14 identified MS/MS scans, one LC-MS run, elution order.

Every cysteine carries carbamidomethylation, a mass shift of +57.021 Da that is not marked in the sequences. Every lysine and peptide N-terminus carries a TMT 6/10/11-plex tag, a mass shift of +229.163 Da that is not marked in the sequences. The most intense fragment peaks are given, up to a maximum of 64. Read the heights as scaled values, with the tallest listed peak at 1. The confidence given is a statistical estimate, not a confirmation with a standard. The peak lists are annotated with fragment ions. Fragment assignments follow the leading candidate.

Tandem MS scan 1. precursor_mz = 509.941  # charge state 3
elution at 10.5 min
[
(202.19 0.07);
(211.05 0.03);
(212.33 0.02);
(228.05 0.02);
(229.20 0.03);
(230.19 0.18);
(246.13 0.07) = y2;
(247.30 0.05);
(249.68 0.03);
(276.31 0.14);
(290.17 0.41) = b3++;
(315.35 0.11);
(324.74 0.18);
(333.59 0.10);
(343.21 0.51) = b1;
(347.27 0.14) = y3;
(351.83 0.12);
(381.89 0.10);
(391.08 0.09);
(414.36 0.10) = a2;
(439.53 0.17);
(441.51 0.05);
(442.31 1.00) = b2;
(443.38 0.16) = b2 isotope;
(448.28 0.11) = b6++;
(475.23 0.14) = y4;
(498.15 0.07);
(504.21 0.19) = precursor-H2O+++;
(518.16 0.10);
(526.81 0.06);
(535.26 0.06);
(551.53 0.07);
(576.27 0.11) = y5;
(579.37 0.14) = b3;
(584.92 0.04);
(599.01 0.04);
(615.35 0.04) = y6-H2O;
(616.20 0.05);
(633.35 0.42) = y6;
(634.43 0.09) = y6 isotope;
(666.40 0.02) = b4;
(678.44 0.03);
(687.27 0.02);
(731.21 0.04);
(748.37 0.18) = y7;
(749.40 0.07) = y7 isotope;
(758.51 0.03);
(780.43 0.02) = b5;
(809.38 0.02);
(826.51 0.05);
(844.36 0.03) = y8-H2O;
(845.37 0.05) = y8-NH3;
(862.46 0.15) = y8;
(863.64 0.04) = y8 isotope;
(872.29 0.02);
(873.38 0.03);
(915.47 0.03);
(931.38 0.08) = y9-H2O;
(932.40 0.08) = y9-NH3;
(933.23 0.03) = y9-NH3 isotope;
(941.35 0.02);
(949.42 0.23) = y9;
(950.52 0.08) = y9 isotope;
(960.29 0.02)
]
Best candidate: LVHSNDGTQTAR (0.99)
Formula: C60[13C]4H107N20[15N]O22 | Bonds covered: 10 of 11 | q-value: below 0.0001 | Species: Mus musculus | Stretches of unproven order: A11-R12

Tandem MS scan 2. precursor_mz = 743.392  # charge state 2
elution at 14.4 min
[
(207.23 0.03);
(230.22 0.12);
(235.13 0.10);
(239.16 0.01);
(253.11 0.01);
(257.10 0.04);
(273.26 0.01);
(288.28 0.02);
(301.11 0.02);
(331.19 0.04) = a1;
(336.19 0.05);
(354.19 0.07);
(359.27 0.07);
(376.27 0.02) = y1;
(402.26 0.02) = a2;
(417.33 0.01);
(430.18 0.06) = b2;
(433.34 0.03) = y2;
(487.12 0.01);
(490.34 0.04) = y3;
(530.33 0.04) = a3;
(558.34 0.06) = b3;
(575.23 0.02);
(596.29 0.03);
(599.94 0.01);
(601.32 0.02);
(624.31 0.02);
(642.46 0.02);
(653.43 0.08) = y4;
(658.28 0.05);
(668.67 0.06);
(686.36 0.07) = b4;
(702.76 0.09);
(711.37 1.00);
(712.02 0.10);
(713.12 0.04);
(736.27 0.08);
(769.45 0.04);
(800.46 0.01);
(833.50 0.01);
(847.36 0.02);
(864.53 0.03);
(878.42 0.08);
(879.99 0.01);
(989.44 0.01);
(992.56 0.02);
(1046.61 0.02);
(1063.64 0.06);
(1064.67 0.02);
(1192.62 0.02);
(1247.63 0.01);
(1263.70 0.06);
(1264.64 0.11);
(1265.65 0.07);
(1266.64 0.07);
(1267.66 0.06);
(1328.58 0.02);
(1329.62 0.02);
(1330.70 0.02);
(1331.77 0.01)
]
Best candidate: EAQQM(ox)YGGK (0.90)
Formula: C58[13C]8H106N14[15N]2O20S | Bonds covered: 7 of 8 | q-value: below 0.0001 | Species: Mus musculus | Stretches of unproven order: E1-A2

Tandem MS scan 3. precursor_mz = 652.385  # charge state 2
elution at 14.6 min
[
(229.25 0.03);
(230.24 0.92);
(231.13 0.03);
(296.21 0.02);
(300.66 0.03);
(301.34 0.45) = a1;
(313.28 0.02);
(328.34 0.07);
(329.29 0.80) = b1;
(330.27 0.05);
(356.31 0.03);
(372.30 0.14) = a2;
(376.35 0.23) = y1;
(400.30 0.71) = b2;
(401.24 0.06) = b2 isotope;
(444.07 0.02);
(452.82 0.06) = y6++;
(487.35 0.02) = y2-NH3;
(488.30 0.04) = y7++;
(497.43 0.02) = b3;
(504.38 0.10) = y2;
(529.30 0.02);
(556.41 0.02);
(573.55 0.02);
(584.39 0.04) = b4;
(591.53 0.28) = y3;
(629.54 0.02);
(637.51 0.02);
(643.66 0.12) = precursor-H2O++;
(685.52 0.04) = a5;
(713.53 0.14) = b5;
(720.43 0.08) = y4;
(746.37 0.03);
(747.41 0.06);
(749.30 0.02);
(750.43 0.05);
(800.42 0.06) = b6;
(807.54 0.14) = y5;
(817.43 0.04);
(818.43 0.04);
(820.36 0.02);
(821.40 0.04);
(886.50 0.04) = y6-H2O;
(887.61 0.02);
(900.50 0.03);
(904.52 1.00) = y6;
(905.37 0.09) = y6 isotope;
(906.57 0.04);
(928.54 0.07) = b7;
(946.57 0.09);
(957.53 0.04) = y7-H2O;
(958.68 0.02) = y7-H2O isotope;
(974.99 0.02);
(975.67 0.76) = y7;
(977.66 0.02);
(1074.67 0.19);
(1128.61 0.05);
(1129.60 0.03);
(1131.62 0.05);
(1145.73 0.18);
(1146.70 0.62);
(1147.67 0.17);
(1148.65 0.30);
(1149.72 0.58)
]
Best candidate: VAPSESQK (0.99)
Formula: C51[13C]8H100N12[15N]2O18 | Bonds covered: 7 of 7 | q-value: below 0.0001 | Species: Mus musculus | Stretches of unproven order: none

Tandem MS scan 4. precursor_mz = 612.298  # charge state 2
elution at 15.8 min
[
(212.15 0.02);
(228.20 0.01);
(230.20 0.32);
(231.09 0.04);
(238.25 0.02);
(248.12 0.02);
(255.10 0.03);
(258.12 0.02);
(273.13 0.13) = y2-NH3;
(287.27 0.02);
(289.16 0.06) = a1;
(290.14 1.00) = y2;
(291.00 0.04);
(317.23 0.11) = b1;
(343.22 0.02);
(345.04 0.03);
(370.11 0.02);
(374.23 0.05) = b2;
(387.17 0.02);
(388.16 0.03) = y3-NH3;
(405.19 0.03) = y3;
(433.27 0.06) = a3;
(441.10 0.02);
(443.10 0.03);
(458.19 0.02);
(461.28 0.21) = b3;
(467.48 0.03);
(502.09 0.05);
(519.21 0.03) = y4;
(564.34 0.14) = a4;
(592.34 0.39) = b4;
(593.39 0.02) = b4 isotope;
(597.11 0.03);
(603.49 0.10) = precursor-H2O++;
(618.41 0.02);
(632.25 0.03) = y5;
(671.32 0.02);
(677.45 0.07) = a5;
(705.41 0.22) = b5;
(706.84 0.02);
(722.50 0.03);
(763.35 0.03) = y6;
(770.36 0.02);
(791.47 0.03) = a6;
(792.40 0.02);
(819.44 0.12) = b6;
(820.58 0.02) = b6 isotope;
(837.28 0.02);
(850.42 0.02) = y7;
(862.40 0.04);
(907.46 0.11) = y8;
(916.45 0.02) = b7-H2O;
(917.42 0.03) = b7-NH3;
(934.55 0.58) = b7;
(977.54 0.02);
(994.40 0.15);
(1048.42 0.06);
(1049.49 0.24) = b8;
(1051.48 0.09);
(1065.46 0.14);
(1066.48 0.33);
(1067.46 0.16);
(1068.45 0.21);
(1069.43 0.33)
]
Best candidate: SGSMLNDDR (0.99)
Formula: C45[13C]4H83N14[15N]O19S | Bonds covered: 8 of 8 | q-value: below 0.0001 | Species: Mus musculus | Stretches of unproven order: none

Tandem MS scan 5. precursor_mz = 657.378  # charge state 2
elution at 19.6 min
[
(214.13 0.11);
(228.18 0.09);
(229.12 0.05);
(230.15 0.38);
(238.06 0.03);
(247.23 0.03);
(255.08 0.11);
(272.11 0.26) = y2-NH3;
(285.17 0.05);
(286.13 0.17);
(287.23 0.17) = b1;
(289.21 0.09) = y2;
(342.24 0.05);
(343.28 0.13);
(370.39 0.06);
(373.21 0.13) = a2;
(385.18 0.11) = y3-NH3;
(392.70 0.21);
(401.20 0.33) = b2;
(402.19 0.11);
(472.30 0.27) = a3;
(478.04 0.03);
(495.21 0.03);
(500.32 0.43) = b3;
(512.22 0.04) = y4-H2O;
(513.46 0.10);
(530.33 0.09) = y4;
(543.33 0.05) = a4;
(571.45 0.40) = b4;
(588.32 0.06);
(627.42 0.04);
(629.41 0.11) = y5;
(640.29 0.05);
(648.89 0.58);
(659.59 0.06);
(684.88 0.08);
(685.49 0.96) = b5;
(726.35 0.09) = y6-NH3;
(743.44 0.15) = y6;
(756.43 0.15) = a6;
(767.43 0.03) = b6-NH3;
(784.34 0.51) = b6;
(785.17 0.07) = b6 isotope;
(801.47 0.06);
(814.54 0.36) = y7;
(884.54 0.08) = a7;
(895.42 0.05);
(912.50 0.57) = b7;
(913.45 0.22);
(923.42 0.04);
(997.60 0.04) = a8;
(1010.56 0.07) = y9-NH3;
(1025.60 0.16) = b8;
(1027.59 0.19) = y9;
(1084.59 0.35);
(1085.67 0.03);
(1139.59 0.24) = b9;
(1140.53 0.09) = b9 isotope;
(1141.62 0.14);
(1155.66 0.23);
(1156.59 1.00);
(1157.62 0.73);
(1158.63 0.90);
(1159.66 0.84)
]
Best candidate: GNVANVQINR (0.99)
Formula: C52[13C]4H97N18[15N]O17 | Bonds covered: 9 of 9 | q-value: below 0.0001 | Species: Mus musculus | Stretches of unproven order: none

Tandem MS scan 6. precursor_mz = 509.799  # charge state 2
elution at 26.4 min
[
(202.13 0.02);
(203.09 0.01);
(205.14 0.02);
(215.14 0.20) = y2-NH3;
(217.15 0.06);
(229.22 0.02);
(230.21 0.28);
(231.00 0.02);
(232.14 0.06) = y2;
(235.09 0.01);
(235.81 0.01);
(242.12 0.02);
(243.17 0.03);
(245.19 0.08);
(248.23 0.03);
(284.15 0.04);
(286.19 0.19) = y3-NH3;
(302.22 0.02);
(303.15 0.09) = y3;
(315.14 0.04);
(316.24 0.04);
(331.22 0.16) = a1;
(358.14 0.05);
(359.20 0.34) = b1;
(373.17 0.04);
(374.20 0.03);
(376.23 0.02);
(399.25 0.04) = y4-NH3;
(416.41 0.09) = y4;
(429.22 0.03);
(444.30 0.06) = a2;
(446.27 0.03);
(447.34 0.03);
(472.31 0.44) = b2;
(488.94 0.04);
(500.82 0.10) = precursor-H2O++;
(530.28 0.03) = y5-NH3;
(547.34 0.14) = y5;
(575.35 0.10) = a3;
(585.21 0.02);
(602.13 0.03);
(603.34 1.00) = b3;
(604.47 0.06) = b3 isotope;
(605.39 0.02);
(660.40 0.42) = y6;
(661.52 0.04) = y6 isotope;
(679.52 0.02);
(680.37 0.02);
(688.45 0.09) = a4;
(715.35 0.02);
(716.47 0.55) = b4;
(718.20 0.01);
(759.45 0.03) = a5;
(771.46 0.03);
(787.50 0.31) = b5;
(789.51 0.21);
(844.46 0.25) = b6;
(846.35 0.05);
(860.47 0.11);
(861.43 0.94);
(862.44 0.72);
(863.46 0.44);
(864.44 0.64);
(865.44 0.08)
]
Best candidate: ELMIAGR (0.99)
Formula: C41[13C]4H80N11[15N]O12S | Bonds covered: 6 of 6 | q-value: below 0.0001 | Stretches of unproven order: none

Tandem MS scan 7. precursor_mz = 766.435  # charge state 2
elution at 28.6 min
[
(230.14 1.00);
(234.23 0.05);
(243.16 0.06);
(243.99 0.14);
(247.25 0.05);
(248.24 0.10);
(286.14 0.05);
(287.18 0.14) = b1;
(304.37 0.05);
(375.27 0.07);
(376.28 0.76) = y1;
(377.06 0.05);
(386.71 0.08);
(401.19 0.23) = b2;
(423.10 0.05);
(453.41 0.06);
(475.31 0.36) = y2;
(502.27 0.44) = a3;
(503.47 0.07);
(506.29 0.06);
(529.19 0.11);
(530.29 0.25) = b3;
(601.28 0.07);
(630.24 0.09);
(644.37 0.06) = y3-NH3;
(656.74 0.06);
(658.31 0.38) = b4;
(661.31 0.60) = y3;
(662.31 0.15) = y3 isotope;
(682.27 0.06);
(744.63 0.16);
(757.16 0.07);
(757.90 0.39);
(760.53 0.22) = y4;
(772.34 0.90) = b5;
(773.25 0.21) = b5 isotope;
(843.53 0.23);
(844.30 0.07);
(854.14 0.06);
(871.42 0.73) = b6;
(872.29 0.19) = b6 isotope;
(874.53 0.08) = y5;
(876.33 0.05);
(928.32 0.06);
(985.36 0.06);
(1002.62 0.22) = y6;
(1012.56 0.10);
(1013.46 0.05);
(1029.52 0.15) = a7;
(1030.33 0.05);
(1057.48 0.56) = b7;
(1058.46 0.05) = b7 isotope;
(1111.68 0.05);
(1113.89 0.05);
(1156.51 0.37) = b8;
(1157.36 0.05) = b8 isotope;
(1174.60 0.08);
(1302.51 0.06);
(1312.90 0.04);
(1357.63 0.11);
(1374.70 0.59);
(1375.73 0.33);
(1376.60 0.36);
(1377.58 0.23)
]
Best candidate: GNEQNVWVK (0.99)
Formula: C63[13C]8H112N16[15N]2O19 | Bonds covered: 8 of 8 | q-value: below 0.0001 | Species: Mus musculus | Stretches of unproven order: none

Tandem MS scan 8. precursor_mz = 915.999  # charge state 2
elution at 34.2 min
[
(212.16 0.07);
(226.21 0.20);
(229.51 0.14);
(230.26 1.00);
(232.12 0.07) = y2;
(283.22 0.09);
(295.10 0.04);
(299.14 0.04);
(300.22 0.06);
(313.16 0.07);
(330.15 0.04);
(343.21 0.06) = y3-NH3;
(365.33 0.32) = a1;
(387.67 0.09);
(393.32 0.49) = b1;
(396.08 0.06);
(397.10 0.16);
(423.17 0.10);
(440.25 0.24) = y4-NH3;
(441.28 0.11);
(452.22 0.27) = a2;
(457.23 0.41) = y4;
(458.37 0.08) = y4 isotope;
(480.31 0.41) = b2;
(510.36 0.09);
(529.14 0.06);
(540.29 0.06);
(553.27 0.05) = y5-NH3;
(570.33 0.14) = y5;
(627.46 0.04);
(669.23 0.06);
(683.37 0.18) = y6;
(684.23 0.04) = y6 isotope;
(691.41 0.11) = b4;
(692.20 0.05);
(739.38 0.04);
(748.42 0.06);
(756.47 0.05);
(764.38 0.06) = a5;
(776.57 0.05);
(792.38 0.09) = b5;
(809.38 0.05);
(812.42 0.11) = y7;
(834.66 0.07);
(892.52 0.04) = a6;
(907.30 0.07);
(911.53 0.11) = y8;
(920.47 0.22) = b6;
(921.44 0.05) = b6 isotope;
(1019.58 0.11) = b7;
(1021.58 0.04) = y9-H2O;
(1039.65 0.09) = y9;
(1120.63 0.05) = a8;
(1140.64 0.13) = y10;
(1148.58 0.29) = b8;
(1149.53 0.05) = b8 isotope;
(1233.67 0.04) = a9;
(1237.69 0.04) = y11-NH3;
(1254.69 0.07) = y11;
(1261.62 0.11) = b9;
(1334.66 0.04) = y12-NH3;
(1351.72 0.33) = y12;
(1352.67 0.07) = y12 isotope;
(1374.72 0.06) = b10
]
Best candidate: YSPNTQVEILPQGR (0.99)
Formula: C78[13C]4H132N21[15N]O25 | Bonds covered: 11 of 13 | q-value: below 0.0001 | Species: Mus musculus | Stretches of unproven order: P11-Q12, G13-R14

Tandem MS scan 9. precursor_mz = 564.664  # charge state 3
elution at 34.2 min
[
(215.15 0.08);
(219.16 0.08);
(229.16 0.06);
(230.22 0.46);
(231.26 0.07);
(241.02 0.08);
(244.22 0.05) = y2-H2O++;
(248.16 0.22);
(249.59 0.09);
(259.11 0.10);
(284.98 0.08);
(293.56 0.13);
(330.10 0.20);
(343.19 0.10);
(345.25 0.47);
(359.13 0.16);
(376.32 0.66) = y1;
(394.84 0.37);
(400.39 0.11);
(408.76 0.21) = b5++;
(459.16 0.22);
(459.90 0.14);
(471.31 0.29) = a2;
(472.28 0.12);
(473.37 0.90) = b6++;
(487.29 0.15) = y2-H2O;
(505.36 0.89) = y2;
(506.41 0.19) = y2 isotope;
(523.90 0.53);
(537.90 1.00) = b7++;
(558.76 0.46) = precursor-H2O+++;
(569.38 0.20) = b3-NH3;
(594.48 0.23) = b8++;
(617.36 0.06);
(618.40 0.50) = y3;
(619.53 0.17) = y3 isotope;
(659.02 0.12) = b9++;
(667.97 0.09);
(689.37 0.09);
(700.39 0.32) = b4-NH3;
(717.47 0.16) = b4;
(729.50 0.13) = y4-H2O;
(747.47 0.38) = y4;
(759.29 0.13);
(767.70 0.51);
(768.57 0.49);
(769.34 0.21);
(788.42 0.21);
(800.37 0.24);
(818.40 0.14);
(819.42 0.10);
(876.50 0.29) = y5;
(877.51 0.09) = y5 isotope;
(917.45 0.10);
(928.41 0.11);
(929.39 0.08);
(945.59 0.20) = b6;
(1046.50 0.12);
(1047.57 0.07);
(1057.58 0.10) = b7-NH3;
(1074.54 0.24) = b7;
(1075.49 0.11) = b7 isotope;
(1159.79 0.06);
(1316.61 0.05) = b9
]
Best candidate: RISMVEELEK (0.99)
Formula: C68[13C]8H132N16[15N]2O22S | Bonds covered: 6 of 9 | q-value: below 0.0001 | Species: Mus musculus | Stretches of unproven order: R1-M4

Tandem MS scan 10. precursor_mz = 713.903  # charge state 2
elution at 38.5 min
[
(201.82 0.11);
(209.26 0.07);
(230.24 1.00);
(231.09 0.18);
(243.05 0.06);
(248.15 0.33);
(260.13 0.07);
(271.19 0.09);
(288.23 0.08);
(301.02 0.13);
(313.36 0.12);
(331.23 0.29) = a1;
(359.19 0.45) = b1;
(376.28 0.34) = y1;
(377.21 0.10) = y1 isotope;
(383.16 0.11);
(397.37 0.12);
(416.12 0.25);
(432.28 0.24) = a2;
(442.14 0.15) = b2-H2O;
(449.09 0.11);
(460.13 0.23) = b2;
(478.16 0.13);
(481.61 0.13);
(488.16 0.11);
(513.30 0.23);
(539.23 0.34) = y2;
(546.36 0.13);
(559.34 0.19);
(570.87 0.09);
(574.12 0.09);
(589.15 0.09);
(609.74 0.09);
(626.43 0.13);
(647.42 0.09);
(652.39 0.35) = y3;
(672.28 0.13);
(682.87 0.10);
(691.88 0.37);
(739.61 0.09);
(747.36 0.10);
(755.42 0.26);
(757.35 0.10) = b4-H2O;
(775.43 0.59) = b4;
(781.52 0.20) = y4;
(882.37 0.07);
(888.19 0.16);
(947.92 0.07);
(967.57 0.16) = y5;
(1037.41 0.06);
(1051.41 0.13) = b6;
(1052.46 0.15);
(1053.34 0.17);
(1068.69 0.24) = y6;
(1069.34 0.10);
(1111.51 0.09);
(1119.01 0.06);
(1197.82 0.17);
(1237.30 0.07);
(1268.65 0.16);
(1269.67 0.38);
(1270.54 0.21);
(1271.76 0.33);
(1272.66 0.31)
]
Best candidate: ETWEIYK (0.99)
Formula: C62[13C]8H105N11[15N]2O18 | Bonds covered: 6 of 6 | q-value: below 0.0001 | Species: Mus musculus | Stretches of unproven order: none

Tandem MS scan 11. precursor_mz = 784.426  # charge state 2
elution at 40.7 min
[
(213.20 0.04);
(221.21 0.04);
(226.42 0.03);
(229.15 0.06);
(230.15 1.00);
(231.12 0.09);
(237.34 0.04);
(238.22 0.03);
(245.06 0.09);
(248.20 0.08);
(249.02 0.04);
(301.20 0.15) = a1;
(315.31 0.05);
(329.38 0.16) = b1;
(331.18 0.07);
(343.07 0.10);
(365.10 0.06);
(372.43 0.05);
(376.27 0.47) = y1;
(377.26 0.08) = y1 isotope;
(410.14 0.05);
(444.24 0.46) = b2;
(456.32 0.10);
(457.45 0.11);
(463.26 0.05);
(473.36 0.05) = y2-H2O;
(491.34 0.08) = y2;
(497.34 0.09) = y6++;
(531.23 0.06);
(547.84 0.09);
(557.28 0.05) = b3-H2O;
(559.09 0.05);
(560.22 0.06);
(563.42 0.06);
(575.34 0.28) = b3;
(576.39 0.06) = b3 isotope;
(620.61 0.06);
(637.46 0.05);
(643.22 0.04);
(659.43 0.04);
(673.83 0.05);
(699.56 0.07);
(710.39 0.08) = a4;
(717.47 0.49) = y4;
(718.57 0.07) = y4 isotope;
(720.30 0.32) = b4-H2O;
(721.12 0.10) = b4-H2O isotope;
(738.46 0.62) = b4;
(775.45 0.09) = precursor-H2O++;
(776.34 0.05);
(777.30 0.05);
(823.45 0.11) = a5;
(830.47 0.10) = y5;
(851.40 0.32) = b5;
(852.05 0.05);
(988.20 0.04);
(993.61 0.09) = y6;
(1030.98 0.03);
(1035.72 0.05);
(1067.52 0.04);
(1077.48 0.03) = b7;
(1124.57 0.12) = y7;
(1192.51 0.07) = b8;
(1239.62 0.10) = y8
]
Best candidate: VDMYLPEDK (0.99)
Formula: C65[13C]8H116N12[15N]2O21S | Bonds covered: 7 of 8 | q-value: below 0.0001 | Species: Mus musculus | Stretches of unproven order: P6-E7

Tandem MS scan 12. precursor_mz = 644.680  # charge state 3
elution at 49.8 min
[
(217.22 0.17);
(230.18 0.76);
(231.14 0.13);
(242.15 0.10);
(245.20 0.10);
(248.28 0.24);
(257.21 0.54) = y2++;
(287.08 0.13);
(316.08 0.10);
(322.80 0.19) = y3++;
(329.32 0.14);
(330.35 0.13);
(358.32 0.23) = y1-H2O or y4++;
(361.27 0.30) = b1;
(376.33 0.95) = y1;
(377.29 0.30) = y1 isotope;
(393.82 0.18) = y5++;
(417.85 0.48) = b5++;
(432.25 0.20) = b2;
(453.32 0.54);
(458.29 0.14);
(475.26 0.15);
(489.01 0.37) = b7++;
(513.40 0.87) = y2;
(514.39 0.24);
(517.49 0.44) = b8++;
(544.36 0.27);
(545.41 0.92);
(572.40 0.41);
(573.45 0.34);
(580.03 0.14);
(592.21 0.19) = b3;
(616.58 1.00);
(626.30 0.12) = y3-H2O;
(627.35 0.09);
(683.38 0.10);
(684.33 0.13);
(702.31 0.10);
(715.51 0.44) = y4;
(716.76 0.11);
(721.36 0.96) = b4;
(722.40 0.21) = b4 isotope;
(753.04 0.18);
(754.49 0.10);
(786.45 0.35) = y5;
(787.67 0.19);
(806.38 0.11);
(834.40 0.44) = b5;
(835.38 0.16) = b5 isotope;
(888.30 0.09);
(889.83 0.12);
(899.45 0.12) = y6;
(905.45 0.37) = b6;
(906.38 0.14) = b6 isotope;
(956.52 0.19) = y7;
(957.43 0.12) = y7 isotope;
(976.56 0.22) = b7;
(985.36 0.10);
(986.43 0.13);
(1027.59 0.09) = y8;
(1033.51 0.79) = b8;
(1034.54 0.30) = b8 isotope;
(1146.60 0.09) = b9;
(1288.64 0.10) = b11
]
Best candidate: MACEIAAGLAAMHK (0.99)
Formula: C77[13C]8H144N20[15N]2O22S3 | Bonds covered: 13 of 13 | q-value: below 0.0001 | Species: Mus musculus | Stretches of unproven order: none

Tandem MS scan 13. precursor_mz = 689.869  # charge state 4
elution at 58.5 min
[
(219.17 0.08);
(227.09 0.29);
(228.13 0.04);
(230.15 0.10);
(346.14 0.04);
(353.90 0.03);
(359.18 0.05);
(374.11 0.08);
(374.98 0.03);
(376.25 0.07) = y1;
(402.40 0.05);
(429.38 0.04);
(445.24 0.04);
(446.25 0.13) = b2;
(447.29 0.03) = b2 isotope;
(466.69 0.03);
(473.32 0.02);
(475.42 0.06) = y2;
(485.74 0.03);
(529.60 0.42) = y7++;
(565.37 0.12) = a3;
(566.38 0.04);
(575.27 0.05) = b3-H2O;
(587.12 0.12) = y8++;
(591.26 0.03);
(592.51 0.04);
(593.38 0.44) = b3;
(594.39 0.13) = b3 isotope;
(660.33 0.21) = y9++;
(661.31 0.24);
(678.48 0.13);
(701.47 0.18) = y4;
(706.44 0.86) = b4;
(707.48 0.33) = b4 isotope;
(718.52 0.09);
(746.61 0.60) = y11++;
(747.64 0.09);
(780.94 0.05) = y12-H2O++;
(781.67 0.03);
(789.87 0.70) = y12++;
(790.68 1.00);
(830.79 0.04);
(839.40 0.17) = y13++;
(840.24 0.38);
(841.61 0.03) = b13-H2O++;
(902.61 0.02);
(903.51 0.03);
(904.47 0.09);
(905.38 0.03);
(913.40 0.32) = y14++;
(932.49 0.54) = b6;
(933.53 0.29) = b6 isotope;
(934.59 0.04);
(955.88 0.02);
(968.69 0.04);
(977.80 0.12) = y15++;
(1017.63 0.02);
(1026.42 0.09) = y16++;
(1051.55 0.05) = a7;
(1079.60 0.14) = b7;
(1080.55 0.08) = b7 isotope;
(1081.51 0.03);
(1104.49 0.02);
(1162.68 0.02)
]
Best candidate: ESFLPEFVSGDFDSIRPEVK (0.99)
Formula: C121[13C]8H196N26[15N]2O38 | Bonds covered: 14 of 19 | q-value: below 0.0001 | Species: Mus musculus | Stretches of unproven order: E1-S2, G10-D11, S14-R16, P17-E18

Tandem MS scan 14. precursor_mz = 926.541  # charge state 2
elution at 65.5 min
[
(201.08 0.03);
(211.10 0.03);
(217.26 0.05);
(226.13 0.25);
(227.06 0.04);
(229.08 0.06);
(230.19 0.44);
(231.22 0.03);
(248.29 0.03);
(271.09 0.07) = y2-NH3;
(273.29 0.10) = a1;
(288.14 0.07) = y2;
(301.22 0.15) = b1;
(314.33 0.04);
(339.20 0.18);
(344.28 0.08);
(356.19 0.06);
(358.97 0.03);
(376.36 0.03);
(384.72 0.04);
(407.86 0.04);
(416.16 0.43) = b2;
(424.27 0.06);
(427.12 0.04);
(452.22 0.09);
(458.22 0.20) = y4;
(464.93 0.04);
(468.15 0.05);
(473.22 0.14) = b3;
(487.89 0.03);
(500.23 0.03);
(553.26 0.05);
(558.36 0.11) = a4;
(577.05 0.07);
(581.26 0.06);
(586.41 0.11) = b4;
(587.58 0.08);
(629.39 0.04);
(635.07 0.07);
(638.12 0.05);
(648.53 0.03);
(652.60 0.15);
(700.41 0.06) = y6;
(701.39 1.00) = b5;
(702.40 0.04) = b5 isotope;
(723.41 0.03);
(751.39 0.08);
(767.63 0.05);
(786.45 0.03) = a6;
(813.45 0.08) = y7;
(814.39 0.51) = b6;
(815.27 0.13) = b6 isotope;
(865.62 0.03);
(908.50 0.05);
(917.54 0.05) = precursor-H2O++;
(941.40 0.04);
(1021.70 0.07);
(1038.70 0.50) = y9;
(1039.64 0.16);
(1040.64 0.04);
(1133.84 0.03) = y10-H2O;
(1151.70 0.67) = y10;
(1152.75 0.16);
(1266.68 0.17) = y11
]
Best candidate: ADGLDIPQLLEAVLR (0.99)
Formula: C80[13C]4H143N20[15N]O25 | Bonds covered: 10 of 14 | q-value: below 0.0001 | Species: Mus musculus | Stretches of unproven order: P7-Q8, L10-E11, A12-V13, L14-R15

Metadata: Source organism: Mus musculus. The proteins had been digested by trypsin. The measurements were made on Orbitrap Eclipse. MS2 resolution: low (0.5 m/z tolerance).